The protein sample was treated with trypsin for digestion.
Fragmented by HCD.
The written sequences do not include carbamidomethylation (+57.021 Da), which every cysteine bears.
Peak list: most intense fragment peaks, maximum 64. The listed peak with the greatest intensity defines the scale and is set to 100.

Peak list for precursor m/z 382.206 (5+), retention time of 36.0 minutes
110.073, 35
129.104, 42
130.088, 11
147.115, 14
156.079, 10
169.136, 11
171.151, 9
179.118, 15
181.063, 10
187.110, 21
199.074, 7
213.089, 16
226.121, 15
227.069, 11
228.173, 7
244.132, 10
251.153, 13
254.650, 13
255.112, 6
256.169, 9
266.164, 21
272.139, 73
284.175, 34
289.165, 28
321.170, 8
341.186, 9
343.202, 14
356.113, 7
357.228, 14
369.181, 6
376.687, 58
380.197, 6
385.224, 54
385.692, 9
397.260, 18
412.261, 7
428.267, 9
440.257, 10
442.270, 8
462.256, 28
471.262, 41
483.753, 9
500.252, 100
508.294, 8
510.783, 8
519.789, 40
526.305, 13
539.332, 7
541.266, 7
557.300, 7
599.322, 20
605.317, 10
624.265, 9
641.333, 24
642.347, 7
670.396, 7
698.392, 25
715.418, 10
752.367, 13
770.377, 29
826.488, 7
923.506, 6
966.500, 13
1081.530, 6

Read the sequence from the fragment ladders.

The precursor appears at m/z 382.206 with charge 5+; its neutral mass is 1905.994 Da.

y series from the C-terminal end, starting value H2O + H+ (19.018):
y1 147.115: +128.097 = K
y2 284.175: +137.060 = H
y3 397.260: +113.085 = L/I
y4 526.305: +129.045 = E
y5 641.333: +115.028 = D
y6 770.377: +129.044 = E
y8 966.500: +196.123 = possibly P + V (order not shown)
y9 1081.530: +115.030 = D
Final y -> MH+: 825.47 = an unassigned stretch

In the b series, reading runs from the N-terminus and begins at a proton (1.007):
b2 272.139: +271.132 = possibly D + R (order not shown)
b3 385.224: +113.085 = L/I
b4 500.252: +115.028 = D
b5 599.322: +99.070 = V
b6 698.392: +99.070 = V
b7 826.488: +128.096 = K

Partial sequence: <gap 271.132>LDVVKD<gap 196.123>EDELHK. L = Leu or Ile.

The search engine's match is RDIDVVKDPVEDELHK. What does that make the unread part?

RD accounts for the 271.132 gap (calc. 271.128).
PV accounts for the 196.123 gap (calc. 196.121).
The peptide's calculated mass is 1905.980 Da.

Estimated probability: 0.99
Peak assignments: 500.252 b4, 272.139 b2, 376.687 y6-H2O 2+, 385.224 b3, 129.104 y1-H2O, 471.262 b8 2+, 519.789 b9 2+, 110.073 imm(H), 284.175 y2, 770.377 y6, 462.256 b8-H2O 2+, 698.392 b6, 641.333 y5, 266.164 y2-H2O, 599.322 b5, 397.260 y3, 213.089 internal-DP, 147.115 y1, 357.228 a3, 343.202 internal-VKD, 526.305 y4, 251.153 internal-LH, 966.500 y8, 752.367 y6-H2O, 254.650 y4-H2O 2+, 130.088 y1-NH3, 440.257 internal-VKDP, 244.132 internal-KD, 605.317 y10 2+, 483.753 y8 2+, 341.186 b6-NH3 2+, 385.692 y6 2+, 508.294 y4-H2O, 510.783 b9-H2O 2+, 321.170 y5 2+, 442.270 internal-DVVK, 670.396 a6, 826.488 b7, 541.266 y9 2+, 228.173 internal-VK, 255.112 b2-NH3, 923.506 b8-H2O, 380.197 internal-ELH, 1081.530 y9